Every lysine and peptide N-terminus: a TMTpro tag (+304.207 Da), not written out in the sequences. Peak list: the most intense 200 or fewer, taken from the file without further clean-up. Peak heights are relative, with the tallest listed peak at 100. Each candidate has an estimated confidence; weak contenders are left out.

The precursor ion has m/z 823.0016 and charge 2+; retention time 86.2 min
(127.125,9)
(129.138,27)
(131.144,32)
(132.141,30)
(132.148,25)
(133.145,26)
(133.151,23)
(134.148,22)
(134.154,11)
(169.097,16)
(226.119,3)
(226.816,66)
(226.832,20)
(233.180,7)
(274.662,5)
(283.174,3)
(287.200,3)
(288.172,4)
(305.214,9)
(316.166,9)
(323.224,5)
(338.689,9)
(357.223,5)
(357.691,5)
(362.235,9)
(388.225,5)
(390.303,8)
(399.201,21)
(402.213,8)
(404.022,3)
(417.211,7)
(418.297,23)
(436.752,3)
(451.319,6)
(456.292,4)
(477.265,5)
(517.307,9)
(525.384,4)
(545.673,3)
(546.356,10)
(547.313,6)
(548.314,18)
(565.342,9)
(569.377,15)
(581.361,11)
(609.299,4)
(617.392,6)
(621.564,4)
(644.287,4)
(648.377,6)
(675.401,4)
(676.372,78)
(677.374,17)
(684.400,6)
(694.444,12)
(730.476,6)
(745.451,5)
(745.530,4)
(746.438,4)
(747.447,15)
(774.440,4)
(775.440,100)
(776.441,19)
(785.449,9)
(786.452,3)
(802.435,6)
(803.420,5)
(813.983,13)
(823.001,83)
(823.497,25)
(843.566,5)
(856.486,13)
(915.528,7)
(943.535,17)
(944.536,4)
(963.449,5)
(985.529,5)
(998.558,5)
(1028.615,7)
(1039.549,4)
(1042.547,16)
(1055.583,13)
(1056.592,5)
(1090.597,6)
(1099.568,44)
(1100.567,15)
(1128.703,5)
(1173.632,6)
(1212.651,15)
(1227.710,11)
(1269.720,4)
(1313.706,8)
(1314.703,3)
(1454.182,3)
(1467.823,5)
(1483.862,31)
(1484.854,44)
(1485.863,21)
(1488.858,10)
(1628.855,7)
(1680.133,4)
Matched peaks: 517.307 (y4), 802.435 (y7), 915.528 (y8), 1028.615 (y9), 1227.710 (y11), 418.297 (b1), 546.356 (b2), 617.392 (b3), 730.476 (b4), 843.566 (b5), 1128.703 (b8), 390.303 (a1), 813.983 (p-H2O++), 823.001 (p++), 305.214 (intact tag), 127.125 (tag reporter), 129.138 (tag reporter), 131.144 (tag reporter), 132.141 (tag reporter), 132.148 (tag reporter), 133.145 (tag reporter), 133.151 (tag reporter), 134.148 (tag reporter), 134.154 (tag reporter), 823.497 (p++ isotope)
ID: LQALLGVEQTIR [90%]
Modifications: only the fixed ones | Error: -0.5 ppm | Share of listed intensity explained: 32% | Order taken from the database: G6-E8, Q9-R12

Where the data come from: Digest: trypsin. These spectra were measured on Orbitrap Fusion Lumos.